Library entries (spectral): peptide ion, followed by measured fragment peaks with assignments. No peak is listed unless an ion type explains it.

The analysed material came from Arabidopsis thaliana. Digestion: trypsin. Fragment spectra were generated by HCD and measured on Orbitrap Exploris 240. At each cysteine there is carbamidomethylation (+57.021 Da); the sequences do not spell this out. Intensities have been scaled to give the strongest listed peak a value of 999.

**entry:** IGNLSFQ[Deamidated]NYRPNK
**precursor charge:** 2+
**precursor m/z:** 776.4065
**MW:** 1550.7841
mass | Height | ion
120.081 | 65 | Imm-F
129.103 | 217 | y1-H2O
130.087 | 73 | y1-NH3
147.113 | 117 | y1
171.113 | 163 | b2
172.072 | 116 | internal GN
200.140 | 150 | internal NL-CO
201.124 | 57 | internal LS
212.104 | 60 | internal PN
228.136 | 106 | internal NL
261.160 | 69 | y2
285.157 | 999 | b3
358.212 | 221 | y3
370.243 | 194 | a4
372.190 | 67 | internal GNLS
398.243 | 59 | b4
497.284 | 73 | y4-NH3
514.308 | 132 | y4
577.788 | 70 | y9 2+
634.322 | 62 | y10 2+
677.372 | 117 | y5
691.353 | 67 | y11 2+
691.850 | 74 | y11 2+ M+1
711.343 | 74 | y12-NH3 2+
719.854 | 127 | y12 2+
767.893 | 99 | prec-NH3 2+
791.423 | 225 | y6
920.460 | 402 | y7
1050.512 | 90 | y8-NH3
1067.530 | 502 | y8
1136.554 | 81 | y9-H2O
1137.531 | 115 | y9-NH3
1154.564 | 959 | y9
1194.595 | 100 | b10
1267.652 | 151 | y10
1364.663 | 57 | y11-NH3
1438.717 | 65 | y12
$$$$
Confidence: 0.99

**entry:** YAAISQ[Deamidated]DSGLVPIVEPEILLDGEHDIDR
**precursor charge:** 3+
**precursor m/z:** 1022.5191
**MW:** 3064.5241
mass | Height | ion
110.072 | 75 | Imm-H
136.076 | 270 | Imm-Y
175.120 | 194 | y1
183.150 | 341 | internal PI-CO
197.129 | 92 | internal VP
201.124 | 79 | internal IS
207.112 | 188 | a2
211.145 | 395 | internal PI
227.104 | 152 | internal EP
235.108 | 653 | b2
306.146 | 999 | b3
310.213 | 324 | internal LVP
340.188 | 133 | internal PEI
373.173 | 83 | internal DSGL
391.235 | 218 | a4
403.231 | 90 | y3
419.229 | 106 | b4
439.255 | 438 | internal PIVE
518.258 | 99 | y4
655.319 | 111 | y5
761.383 | 273 | y13 2+
817.404 | 76 | y14-NH3 2+
825.901 | 99 | y14 2+
841.384 | 431 | y7
875.443 | 104 | y15 2+
894.385 | 122 | b9
956.411 | 273 | y8
980.508 | 589 | y17 2+
1007.488 | 143 | b10
1030.046 | 149 | y18 2+
1069.493 | 307 | y9
1106.547 | 151 | b11
1182.580 | 285 | y10
1295.681 | 76 | y11
1521.764 | 767 | y13
1650.819 | 177 | y14
1749.868 | 99 | y15
1960.025 | 229 | y17
$$$$
Confidence: 0.90

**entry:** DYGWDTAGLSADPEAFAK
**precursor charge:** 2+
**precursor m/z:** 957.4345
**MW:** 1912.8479
mass | Height | ion
120.081 | 327 | Imm-F
129.103 | 174 | y1-H2O
136.076 | 227 | Imm-Y
143.118 | 138 | internal GL-CO
147.113 | 202 | y1
159.092 | 867 | Imm-W
171.113 | 173 | internal GL
201.125 | 95 | y2-NH3
218.150 | 133 | y2
230.114 | 98 | internal TAG
244.108 | 146 | internal GW
251.103 | 303 | a2
279.099 | 183 | b2
298.141 | 93 | internal PEA
336.119 | 234 | b3
359.135 | 145 | internal GWD
365.219 | 152 | y3
436.255 | 123 | y4
494.205 | 112 | a4
522.197 | 149 | b4
662.352 | 999 | y6
777.378 | 117 | y7
848.421 | 179 | y8
935.456 | 548 | y9
1048.529 | 170 | y10
1105.555 | 541 | y11
1176.588 | 278 | y12
1277.643 | 174 | y13
1392.679 | 260 | y14
$$$$
Confidence: 0.99